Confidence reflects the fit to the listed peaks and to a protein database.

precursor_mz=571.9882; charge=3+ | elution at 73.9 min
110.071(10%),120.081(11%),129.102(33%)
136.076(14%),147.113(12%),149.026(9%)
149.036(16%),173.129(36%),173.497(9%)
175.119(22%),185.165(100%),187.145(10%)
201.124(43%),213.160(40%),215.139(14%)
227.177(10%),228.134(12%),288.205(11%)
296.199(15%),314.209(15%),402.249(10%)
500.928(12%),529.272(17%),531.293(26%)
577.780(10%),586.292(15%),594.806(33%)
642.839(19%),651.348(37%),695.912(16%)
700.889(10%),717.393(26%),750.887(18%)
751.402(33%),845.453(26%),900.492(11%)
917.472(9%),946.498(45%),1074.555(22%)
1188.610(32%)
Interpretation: VLTVINQTQK[+58.0055]ENLR, 75% / something else, 25%
Fragment matches: 185.165 [a(2)], 946.498 [y(7)], 201.124 [TV internal], 213.160 [b(2)], 651.348 [y(10)(2+)], 173.129 [TV-28 internal], 751.402 [y(12)(2+)], 594.806 [y(9)(2+)], 1188.610 [y(9)], 845.453 [y(6)], 717.393 [y(5)], 531.293 [y(4)], 175.119 [y(1)], 1074.555 [y(8)], 642.839 [y(10)-17(2+)], 529.272 [y(8)-17(2+)], 586.292 [y(9)-17(2+)], 296.199 [b(3)-18], 314.209 [b(3)], 215.139 [LT internal], 228.134 [IN internal], 288.205 [y(2)], 700.889 [y(11)(2+)], 187.145 [LT-28 internal], 402.249 [y(3)]

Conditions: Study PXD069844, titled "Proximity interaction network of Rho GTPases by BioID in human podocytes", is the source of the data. Sample organism: Homo sapiens. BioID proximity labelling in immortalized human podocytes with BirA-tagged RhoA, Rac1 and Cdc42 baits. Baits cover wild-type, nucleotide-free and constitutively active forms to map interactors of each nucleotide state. The sample: material: immortalized podocytes, streptavidin pulldown; treatment: BioID bait Cdc42; genotype: wild type. Protease used: trypsin. Acquisition instrument: Orbitrap Fusion.